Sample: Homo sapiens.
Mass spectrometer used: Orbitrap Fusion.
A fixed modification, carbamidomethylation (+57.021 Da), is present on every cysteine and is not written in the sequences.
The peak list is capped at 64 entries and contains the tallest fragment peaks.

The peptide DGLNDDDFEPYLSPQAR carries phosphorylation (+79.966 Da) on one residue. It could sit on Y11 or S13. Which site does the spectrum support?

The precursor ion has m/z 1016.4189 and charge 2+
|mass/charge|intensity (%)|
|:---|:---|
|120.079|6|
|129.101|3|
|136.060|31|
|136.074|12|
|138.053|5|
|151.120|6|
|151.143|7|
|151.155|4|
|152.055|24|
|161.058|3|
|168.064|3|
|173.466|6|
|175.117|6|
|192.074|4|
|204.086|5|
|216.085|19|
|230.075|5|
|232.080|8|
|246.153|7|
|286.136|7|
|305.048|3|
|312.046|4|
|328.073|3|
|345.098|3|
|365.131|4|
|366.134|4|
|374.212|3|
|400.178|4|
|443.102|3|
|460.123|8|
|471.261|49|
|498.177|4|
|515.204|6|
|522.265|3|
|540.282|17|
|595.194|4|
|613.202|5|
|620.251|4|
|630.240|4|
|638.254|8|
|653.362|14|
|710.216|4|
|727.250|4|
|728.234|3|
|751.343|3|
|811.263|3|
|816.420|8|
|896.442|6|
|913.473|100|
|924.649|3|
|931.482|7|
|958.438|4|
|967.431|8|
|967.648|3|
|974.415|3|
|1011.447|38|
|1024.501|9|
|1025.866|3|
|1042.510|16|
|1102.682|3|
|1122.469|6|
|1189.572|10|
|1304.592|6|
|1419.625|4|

DGLNDDDFEPYLS[Phospho]PQAR, modified at S13. The signal assigned to y5 at 638.254 and y6 at 751.343 is compatible with S13 and not with Y11.

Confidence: near certain, 99%
Peak labels: 120.079 -> imm(F); 136.074 -> imm(Y); 175.117 -> y1; 230.075 -> internal-ND; 246.153 -> y2; 286.136 -> b3; 345.098 -> internal-NDD; 374.212 -> y3; 400.178 -> b4; 460.123 -> internal-NDDD; 471.261 -> y4; 498.177 -> b5-17; 515.204 -> b5; 540.282 -> y5-98; 613.202 -> b6-17; 620.251 -> y5-18; 638.254 -> y5; 653.362 -> y6-98; 727.250 -> b7-18; 728.234 -> b7-17; 751.343 -> y6; 816.420 -> y7-98; 913.473 -> y8-98; 1011.447 -> y8; 1042.510 -> y9-98; 1189.572 -> y10-98; 1419.625 -> y12-98